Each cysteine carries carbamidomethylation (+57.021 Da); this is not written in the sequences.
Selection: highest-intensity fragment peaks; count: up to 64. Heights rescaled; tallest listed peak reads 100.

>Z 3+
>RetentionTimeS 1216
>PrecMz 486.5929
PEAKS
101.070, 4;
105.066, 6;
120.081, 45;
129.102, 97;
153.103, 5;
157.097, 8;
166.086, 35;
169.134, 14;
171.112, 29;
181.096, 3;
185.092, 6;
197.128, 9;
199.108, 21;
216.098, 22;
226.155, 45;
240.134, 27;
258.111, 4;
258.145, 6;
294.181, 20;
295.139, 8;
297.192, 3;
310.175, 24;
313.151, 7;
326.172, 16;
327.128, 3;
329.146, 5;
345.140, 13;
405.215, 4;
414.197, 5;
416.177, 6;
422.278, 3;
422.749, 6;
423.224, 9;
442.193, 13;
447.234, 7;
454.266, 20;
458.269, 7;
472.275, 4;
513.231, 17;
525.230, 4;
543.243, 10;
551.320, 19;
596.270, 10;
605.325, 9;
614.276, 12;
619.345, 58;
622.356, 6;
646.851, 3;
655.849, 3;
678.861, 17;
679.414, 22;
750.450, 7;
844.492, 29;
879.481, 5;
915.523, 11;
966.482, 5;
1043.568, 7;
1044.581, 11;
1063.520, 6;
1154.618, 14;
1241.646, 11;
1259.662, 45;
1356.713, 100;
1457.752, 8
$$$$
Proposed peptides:
* TPSQEAPKPVEKF, almost certain
Modified residues: none
Monoisotopic mass: 1456.7562 Da
Error: +0.5 ppm
Bond coverage: 9 of 12
Protein match: Uncharacterized protein (SMACR_06571, A0A8S8ZXA8)
Position in protein: 447-459
Measured neutral mass: 1456.757 Da
Annotated peaks: 101.070 -> Imm-Q, 120.081 -> Imm-F, 157.097 -> internal-PS-CO, 166.086 -> y1, 169.134 -> internal-PV-CO, 171.112 -> a2, 181.096 -> b2-H2O, 185.092 -> internal-PS, 197.128 -> internal-PV, 199.108 -> b2, 216.098 -> internal-SQ, 226.155 -> internal-PK, 258.145 -> a3, 294.181 -> y2, 295.139 -> internal-PSQ-H2O, 297.192 -> internal-APK, 310.175 -> y5++, 313.151 -> internal-PSQ, 326.172 -> internal-PVE, 327.128 -> internal-SQE-H2O, 329.146 -> internal-QEA, 345.140 -> internal-SQE, 405.215 -> y3-H2O, 414.197 -> b4, 416.177 -> internal-SQEA, 422.278 -> internal-PKPV, 422.749 -> y7++, 423.224 -> y3, 442.193 -> internal-PSQE, 454.266 -> internal-KPVE, 458.269 -> y8++, 513.231 -> internal-PSQEA, 525.230 -> b5-H2O, 543.243 -> b5, 551.320 -> internal-PKPVE, 596.270 -> b6-H2O, 614.276 -> b6, 619.345 -> y5, 646.851 -> b12++, 678.861 -> y12++, 679.414 -> internal-PKPVEK, 844.492 -> y7, 915.523 -> y8, 1044.581 -> y9, 1154.618 -> y10-H2O, 1241.646 -> y11-H2O, 1259.662 -> y11, 1356.713 -> y12

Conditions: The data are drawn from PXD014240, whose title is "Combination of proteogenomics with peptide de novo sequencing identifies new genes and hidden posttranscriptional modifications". Species sampled: Sordaria macrospora. Sample conditions: strain: R19027 (wild type); genotype: wild type; genome: PRJNA391581; material: mycelium; time: 7 days; medium: BMM liquid medium; method: trypsin digestion, pH 8. The peptides come from proteins digested with trypsin.